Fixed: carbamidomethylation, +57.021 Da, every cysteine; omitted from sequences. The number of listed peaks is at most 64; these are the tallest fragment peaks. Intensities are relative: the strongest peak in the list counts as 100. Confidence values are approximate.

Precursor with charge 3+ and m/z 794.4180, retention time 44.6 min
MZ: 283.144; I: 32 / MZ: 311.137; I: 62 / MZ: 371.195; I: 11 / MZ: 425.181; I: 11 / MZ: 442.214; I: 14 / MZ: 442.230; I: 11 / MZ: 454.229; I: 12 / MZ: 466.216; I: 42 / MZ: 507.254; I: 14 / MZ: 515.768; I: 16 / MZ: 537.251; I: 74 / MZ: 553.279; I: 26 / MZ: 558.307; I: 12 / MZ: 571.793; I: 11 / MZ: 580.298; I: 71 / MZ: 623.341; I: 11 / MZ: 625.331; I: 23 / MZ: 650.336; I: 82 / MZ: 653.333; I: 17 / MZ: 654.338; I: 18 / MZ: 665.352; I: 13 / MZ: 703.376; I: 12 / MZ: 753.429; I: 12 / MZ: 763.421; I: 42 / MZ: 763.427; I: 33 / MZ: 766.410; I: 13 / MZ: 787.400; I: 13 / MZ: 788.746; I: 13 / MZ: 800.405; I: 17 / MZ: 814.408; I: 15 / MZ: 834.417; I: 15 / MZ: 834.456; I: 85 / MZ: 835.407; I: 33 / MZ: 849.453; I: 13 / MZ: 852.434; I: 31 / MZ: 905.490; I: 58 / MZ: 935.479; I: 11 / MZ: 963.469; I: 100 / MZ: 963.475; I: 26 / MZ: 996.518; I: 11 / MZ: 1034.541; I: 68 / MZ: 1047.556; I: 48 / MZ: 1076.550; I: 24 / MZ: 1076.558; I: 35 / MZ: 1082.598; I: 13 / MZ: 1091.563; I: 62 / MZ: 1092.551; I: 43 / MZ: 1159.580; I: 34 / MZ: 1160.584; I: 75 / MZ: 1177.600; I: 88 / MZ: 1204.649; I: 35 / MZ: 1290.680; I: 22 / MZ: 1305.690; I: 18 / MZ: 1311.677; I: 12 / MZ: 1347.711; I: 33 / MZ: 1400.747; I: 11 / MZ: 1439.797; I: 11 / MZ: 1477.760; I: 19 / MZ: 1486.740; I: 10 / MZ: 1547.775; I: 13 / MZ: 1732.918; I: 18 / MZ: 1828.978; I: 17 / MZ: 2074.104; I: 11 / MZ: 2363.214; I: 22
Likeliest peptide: YFNKPANQLTIGEAALLAGMMK [99%]
Formula: C107H173N27O30S2; Calculated monoisotopic mass: 2380.2283 Da; Backbone bonds with an ion: 15 of 21; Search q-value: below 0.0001; Source protein: Multimodular transpeptidase-transglycosylase PbpX (pbpX, A0A0H3C6C5); Neutral mass: 2380.232 Da; Stretches of unproven order: Y1-F2, A6-N7, G19-K22
Fragment annotation: 283.144 [a2], 311.137 [b2], 371.195 [int(IGEA)], 425.181 [b3], 466.216 [y4], 537.251 [y5], 553.279 [b4], 580.298 [b10-18^2], 625.331 [int(PANQLT)], 650.336 [b5], 665.352 [b12-18^2], 763.421 [y7], 788.746 [p-17^3], 834.456 [y8], 835.407 [b7], 905.490 [y9], 935.479 [a8], 963.469 [b8], 1034.541 [y10], 1076.550 [b9], 1091.563 [y11], 1159.580 [b10-18], 1160.584 [b10-17], 1177.600 [b10], 1204.649 [y12], 1290.680 [b11], 1305.690 [y13], 1347.711 [b12], 1400.747 [y14-18], 1547.775 [b14], 1828.978 [y18]

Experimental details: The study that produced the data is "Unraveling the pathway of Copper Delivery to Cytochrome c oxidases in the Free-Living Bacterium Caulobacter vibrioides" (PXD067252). Species sampled: Caulobacter vibrioides NA1000. Experimental condition: strain: NA1000; material: whole cells. The peptides result from digestion with trypsin. Mass spectrometer: timsTOF Pro.